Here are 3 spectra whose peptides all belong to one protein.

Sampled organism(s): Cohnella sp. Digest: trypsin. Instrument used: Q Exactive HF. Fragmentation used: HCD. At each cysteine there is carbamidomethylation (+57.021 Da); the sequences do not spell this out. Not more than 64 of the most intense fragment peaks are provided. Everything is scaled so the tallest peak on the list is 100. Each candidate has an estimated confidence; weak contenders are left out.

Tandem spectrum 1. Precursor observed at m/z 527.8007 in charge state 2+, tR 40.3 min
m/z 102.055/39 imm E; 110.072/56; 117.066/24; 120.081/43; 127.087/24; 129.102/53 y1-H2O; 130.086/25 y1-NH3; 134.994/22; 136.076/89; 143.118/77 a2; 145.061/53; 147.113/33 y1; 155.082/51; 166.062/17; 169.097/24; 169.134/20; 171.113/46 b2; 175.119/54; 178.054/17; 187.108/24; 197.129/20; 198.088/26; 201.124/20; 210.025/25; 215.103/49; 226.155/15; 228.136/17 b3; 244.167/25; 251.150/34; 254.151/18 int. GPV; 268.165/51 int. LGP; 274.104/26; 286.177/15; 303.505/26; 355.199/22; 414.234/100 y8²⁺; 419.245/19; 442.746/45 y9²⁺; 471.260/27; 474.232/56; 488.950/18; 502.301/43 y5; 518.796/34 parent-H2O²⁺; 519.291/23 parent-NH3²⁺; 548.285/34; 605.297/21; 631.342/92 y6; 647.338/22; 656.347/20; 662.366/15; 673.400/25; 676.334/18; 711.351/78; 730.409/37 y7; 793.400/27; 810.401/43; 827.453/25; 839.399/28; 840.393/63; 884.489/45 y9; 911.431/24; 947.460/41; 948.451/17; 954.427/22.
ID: GLGPVEGANLK
Confidence in the match: 0.99
Probably co-isolated: SGEVYVHYEETIR [z=3] - b2 145.061, y1 175.119, b3 274.104, y5 647.338, y6 810.401, y7 947.460

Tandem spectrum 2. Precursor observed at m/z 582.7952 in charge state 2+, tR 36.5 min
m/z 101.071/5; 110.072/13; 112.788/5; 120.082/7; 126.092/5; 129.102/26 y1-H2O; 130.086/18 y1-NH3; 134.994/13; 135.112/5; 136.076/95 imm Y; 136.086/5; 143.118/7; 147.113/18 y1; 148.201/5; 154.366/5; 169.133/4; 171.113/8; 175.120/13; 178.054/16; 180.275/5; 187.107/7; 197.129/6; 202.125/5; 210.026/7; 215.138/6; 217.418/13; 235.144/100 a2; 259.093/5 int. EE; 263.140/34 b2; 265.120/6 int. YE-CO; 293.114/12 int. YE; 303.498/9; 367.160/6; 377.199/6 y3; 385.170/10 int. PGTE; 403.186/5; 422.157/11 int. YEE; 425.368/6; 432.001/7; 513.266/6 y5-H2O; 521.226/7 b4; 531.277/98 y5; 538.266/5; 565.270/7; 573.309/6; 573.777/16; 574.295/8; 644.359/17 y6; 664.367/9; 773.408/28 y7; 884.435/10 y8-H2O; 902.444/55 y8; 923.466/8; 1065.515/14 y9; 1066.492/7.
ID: VYEEIPGTEK
Confidence in the match: 0.99

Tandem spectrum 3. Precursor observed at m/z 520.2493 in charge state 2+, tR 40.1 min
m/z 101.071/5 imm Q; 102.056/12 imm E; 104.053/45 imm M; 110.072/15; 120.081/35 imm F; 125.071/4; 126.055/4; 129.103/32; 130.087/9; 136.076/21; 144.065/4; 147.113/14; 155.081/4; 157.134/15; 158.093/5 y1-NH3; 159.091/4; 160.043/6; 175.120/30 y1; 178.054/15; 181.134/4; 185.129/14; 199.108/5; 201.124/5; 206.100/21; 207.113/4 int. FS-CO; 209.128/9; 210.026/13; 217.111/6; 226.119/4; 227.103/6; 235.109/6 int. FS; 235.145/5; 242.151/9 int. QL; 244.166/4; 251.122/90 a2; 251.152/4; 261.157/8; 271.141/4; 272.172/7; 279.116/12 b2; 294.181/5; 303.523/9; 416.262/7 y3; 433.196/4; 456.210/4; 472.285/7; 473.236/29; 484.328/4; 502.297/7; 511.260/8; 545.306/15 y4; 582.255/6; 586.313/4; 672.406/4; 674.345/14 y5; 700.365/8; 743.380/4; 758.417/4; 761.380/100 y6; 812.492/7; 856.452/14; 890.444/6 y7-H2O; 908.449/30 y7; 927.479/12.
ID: MFSEEQLR
Confidence in the match: 0.99

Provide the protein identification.
Glutamate synthase subunit beta (KB449_12025, A0ABT6THD1, Cohnella hashimotonis).

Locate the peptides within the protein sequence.
MFSEEQLR (33-40), GLGPVEGANLK (252-262), VYEEIPGTEK (401-410).

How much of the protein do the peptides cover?
Coverage by residue: 29 of 496 (6%).